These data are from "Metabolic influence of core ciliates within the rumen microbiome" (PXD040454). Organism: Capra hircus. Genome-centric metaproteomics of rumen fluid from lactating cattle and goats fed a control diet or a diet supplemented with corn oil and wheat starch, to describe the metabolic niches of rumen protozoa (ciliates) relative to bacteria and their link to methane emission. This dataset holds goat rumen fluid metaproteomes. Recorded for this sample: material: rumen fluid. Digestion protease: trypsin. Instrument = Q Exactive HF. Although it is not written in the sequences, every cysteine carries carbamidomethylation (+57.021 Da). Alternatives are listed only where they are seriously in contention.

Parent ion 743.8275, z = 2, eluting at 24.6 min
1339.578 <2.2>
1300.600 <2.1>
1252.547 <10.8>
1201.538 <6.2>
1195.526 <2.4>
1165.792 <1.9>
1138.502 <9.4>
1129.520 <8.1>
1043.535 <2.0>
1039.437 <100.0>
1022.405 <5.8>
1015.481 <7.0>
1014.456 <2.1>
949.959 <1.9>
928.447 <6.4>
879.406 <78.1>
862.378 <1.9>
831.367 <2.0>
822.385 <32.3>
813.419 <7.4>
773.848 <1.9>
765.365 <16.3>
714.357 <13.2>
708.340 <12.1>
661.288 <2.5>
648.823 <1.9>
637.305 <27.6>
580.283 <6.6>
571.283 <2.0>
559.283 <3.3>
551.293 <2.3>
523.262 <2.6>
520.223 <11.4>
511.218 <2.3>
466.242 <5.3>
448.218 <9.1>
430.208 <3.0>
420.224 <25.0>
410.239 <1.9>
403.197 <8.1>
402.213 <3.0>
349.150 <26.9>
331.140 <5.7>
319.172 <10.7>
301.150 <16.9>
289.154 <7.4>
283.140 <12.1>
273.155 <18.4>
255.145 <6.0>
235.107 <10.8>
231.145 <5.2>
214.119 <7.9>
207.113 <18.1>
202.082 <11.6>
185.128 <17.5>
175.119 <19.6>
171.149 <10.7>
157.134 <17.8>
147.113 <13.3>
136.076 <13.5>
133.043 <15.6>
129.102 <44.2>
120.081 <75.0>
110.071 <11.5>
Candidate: FSGGVCGGGAGGGFGSR
Match probability: 0.99
Mass error: -1.0 ppm
Intensity explained: 69%
Bonds covered: 15 of 16
Source protein: Keratin, type II cytoskeletal 1 (KRT1, A0A8C2RQG5)
Location: 49-65
Measured neutral mass: 1485.640 Da
Order taken from the database: G15-S16
Matched peaks:
imm. F: 120.081
imm. C(cam): 133.043
y(1): 175.119
internal SGG: 202.082
a(2): 207.113
internal GGV: 214.119
b(2): 235.107
internal SGGV: 301.150
y(3): 319.172
b(4)-H2O: 331.140
b(4): 349.150
a(5): 420.224
b(5)-H2O: 430.208
b(5): 448.218
y(4): 466.242
y(12)-H2O^2+: 511.218
y(12)^2+: 520.223
y(5): 523.262
y(6): 580.283
y(7): 637.305
y(16)-H2O^2+: 661.288
y(8): 708.340
y(9): 765.365
y(10): 822.385
y(11)-NH3: 862.378
y(11): 879.406
y(12)-NH3: 1022.405
y(12): 1039.437
y(13): 1138.502
y(14): 1195.526
y(15): 1252.547
y(16): 1339.578